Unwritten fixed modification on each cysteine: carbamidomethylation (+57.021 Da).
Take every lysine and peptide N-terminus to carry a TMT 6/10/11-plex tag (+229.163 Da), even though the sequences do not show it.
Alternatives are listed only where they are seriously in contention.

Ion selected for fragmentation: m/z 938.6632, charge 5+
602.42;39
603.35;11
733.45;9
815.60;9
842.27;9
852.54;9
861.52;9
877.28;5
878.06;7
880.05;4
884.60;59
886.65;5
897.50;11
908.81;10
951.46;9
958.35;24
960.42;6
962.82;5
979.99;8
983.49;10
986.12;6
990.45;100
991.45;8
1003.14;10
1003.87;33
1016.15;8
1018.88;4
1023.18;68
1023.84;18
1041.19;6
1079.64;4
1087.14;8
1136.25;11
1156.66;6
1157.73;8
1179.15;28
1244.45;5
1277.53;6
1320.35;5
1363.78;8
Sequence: ANTSGDFEKDDDAYKTEDSDDIHFEPVVQMPEK 0.90
Precursor mass error: -1.9 ppm; Intensity explained: 15%; Backbone bonds with an ion: 7 of 32; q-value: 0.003; Observed mass: 4688.280 Da
Ion assignments: 602.42 y(3); 897.50 b(18)³⁺; 861.52 y(5); 842.27 y(12)²⁺; 733.45 y(4); 960.42 y(6); 1156.66 y(8)

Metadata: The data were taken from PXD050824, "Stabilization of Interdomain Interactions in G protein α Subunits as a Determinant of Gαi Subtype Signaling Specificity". The sample material stems from Homo sapiens. Protein digestion was performed with trypsin. Measured on Orbitrap Fusion (CID). Low-resolution MS/MS; allow 0.5 m/z on fragment masses.